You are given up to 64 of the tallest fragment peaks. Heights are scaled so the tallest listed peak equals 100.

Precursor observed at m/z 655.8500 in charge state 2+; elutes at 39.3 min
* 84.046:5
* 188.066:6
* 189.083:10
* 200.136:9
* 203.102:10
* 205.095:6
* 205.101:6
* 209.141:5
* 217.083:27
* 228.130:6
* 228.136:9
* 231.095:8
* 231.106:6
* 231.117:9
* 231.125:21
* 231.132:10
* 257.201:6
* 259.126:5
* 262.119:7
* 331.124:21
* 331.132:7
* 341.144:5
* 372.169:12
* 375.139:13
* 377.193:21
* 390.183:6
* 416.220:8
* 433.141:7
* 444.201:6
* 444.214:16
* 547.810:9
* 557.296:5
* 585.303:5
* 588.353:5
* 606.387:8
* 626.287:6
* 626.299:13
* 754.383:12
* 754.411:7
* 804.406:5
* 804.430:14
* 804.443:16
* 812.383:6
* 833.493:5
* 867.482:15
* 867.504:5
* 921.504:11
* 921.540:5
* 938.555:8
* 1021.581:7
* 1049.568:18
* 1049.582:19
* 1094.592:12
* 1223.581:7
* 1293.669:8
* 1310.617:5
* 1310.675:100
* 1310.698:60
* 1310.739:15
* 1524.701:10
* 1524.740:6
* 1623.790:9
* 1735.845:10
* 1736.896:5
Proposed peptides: {"SENLIKHVQGW": "99%"}
Error: +5.8 ppm | Share of listed intensity explained: 27% | Protein match: WW domain-containing adapter protein with coiled-coil (WAC, Q9BTA9) | Location: 564-574 | Taxon: Homo sapiens | Order taken from the database: S1-E2, H7-V8
Fragment assignments:
| m/z | ion |
|---|---|
| 205.095 | y_1 |
| 217.083 | b_2 |
| 262.119 | y_2 |
| 331.124 | b_3 |
| 372.169 | y_3-18 |
| 390.183 | y_3 |
| 444.214 | b_4 |
| 547.810 | y_9^2+ |
| 557.296 | b_5 |
| 626.299 | y_5 |
| 754.411 | y_6 |
| 804.430 | b_7-18 |
| 867.482 | y_7 |
| 921.504 | b_8 |
| 1021.581 | a_9 |
| 1049.568 | b_9 |
| 1094.592 | y_9 |

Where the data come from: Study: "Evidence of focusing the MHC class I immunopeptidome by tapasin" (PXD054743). The biological source of the sample is Homo sapiens. Conditions of this sample: strain: LCL 721.220; material: B-lymphoblast cell line; genotype: HLA-B*44:02 with tapasin; extract: MHC class I immunoaffinity purified peptides, acid eluted; fraction: 8. Protease treatment was omitted before the peptides were measured. For these measurements the instrument was TripleTOF 5600.